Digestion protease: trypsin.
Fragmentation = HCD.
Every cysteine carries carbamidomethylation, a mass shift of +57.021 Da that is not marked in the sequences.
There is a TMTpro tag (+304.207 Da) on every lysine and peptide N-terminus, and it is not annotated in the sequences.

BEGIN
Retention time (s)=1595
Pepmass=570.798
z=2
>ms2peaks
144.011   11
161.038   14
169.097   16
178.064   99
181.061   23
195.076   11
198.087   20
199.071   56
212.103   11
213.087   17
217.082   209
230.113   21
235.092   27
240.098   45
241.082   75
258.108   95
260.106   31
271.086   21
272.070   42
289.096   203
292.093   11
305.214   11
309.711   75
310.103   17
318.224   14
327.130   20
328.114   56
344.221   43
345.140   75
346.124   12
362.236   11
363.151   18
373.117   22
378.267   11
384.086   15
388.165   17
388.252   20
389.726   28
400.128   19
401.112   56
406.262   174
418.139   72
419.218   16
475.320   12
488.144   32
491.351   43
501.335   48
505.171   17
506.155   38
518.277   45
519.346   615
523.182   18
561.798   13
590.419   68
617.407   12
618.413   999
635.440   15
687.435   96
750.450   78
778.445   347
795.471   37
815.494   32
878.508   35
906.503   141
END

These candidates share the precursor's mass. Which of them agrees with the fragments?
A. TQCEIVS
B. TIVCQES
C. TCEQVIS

B, i.e. TIVCQES.

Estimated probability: 98%
Explained peaks: 217.082 y2-H2O; 230.113 int QE-CO; 235.092 y2; 240.098 int QE-H2O; 258.108 int QE; 260.106 int VC; 289.096 int CQ; 305.214 whole tag; 345.140 y3-H2O; 346.124 y3-NH3; 363.151 y3; 378.267 a1; 388.165 int VCQ; 400.128 int CQE-H2O; 406.262 b1; 418.139 int CQE; 491.351 a2; 501.335 b2-H2O; 505.171 y4-H2O; 506.155 y4-NH3; 519.346 b2; 523.182 y4; 561.798 p-H2O++; 590.419 a3; 618.413 b3; 750.450 a4; 778.445 b4; 878.508 a5; 906.503 b5